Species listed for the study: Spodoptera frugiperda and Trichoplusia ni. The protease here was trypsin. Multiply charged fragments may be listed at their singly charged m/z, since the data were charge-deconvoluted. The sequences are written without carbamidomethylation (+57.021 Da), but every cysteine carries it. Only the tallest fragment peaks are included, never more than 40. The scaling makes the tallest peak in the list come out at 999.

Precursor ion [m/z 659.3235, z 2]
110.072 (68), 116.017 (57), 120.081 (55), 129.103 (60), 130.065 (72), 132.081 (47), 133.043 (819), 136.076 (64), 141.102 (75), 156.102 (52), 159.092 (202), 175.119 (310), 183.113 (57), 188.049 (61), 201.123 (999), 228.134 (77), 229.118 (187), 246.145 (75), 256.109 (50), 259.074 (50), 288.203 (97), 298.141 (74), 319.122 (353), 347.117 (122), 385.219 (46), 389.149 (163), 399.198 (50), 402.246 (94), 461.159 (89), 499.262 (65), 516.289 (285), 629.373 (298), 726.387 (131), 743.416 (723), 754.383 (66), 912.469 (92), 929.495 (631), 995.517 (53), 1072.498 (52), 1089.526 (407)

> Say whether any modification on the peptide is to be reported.
None to report.

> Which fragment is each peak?
175.119 is y(1), 288.203 is y(2), 402.246 is y(3), 516.289 is y(4), 629.373 is y(5), 743.416 is y(6), 929.495 is y(7), 1089.526 is y(8), 229.118 is b(2), 389.149 is b(3), 385.219 is y(3)-NH3, 499.262 is y(4)-NH3, 726.387 is y(6)-NH3, 912.469 is y(7)-NH3, 1072.498 is y(8)-NH3, 201.123 is a(2), 228.134 is internal NL, 319.122 is internal CW-CO, 347.117 is internal CW, 461.159 is internal CWN, 133.043 is Imm-C(cam), 159.092 is Imm-W

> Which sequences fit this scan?
DICWNLNNIR (99%)

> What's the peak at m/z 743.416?
m/z 743.416 is y(6): the last 6 residues (NLNNIR), charge 1+.

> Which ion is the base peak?
That peak, m/z 201.123, is a(2): the first 2 residues (DI), charge 1+, minus CO.

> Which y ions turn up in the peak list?
y1, y2, y3, y4, y5, y6, y7 and y8.

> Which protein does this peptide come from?
Serrate RNA effector molecule homolog (LOC118279610, A0A9R0DWT5, Spodoptera frugiperda), residues 514 to 523 (other genes whose proteins hold it: 2).